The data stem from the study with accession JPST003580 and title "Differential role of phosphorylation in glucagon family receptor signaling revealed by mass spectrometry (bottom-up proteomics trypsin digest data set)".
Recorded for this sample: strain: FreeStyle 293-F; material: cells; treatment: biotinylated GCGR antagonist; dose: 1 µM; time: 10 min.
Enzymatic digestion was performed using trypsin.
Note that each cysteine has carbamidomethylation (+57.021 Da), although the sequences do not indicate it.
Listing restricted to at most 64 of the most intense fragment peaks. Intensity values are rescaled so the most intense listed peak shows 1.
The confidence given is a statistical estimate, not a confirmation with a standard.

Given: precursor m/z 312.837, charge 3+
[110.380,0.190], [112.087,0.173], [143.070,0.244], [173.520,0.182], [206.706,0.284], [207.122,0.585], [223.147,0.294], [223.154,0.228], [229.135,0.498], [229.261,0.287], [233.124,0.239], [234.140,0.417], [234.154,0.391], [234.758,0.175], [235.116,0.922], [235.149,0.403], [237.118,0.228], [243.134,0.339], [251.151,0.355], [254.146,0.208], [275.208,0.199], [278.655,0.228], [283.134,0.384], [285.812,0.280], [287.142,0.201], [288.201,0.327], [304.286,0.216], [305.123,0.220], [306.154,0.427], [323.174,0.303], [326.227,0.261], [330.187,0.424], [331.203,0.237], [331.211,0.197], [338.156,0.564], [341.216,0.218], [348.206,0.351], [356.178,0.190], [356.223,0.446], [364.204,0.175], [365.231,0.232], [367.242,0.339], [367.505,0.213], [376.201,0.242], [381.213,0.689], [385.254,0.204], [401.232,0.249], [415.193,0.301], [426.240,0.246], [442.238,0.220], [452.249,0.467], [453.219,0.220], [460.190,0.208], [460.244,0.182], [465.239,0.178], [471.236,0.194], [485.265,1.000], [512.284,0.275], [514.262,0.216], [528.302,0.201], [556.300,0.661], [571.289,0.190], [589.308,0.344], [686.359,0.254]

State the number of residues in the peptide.
Residues: 8.

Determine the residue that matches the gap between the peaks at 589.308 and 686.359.
Measured gap 97.051 versus residue mass 97.053: a match to proline (P).

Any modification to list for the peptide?
No modifications to list.

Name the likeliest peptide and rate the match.
1. HLPHAFSK, 0.98

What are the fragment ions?
223.154 a2+; 234.140 y2+; 243.134 b4++; 251.151 b2+; 278.655 b5++; 306.154 PHA internal; 330.187 b3-H2O+; 348.206 b3+; 381.213 y3+; 452.249 y4+; 485.265 b4+; 528.302 a5+; 556.300 b5+; 571.289 y5-H2O+; 589.308 y5+; 686.359 y6+

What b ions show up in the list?
b2, b3, b4 and b5.